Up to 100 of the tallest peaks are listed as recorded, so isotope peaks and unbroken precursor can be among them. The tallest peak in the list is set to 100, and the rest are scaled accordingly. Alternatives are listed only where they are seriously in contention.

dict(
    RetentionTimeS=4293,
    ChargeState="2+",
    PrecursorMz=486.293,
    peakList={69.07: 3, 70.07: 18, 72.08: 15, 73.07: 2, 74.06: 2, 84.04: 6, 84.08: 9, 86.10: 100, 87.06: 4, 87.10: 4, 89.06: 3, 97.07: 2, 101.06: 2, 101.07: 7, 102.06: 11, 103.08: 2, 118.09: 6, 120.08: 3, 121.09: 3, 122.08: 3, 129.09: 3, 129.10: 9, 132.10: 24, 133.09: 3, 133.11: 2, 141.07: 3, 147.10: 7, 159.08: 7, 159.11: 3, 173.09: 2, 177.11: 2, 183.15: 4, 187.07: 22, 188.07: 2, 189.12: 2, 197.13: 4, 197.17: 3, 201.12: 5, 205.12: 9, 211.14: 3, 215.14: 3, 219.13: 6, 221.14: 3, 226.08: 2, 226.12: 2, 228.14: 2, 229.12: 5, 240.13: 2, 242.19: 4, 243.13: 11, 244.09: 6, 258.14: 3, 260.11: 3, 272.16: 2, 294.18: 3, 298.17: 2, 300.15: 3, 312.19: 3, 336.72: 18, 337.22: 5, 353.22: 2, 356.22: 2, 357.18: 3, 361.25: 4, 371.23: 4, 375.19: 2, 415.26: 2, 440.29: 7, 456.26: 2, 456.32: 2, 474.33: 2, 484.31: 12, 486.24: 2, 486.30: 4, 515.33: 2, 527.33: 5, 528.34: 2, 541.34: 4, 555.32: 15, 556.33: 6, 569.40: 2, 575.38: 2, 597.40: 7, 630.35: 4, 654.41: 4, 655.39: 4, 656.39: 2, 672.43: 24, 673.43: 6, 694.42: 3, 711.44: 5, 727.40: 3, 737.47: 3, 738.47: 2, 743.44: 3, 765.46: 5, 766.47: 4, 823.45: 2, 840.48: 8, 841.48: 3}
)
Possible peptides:
- KELIINEI (confidence 99%)
Modified residues: none
Matched intensity: 39%
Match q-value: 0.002
Observed mass: 970.571 Da
Explained peaks: y1 132.10, y3 375.19, b2 258.14, b3 371.23, b4 484.31, b5 597.40, b6 711.44, b6^2 356.22, b7 840.48, y2-H2O 243.13, y3-H2O 357.18, b2-H2O 240.13, b3-H2O 353.22, b6-NH3 694.42, b7-NH3 823.45, a4 456.32, a5 569.40, imm(E-H2O) 84.04, imm(K-NH3) 84.08, imm(L/I) 86.10, imm(N) 87.06, imm(E) 102.06, imm(L/I) iso1 87.10, y1 iso1 133.11, b7 iso1 841.48
Probable co-eluting peptide: GEIPTLKTL, charge 2, m/z 486.29; its peaks: b2 187.07, b3 300.15, y3 361.25, y4 474.33, y5 575.38

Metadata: The biological material was derived from Homo sapiens. Conditions of this sample: strain: HMy2.C1R transfected with HLA-B*40:02; material: B lymphoblastoid cells; extract: HLA class I-bound peptides (W6/32 immunoaffinity, acid elution). Sample preparation did not include digestion with a protease. Acquisition: HCD on Q Exactive.